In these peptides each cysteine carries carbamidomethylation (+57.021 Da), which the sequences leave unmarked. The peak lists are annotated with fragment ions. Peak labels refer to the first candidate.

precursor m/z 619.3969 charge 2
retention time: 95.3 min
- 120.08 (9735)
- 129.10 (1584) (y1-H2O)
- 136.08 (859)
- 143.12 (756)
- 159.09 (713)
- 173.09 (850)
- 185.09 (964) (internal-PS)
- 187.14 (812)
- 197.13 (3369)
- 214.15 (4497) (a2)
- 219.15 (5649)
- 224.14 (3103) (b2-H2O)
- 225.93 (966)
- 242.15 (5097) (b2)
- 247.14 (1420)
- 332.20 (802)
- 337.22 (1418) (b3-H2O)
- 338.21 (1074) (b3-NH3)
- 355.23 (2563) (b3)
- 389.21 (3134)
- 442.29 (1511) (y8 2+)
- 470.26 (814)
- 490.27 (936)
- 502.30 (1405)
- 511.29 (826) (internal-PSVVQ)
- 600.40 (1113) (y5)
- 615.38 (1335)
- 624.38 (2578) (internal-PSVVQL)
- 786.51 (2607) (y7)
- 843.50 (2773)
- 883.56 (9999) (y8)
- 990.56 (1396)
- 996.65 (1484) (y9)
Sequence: QILPSVVQLLK
Conf.: about even
Other contenders: QLLPSVVQLLK (less likely)
The sequence fits with Ile and with Leu.
Apparently also in the isolation window: VFFDILIGNAK [z=2] - b2 247.14, y4 389.21, y5 502.30, y6 615.38, y8 843.50, y9 990.56

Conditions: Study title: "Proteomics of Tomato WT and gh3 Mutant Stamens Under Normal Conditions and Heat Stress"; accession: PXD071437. The sample is from Solanum lycopersicum. Recorded for this sample: strain: Micro-Tom; material: stamens from 10 mm floral buds. The protease used was trypsin. Recorded on Q Exactive.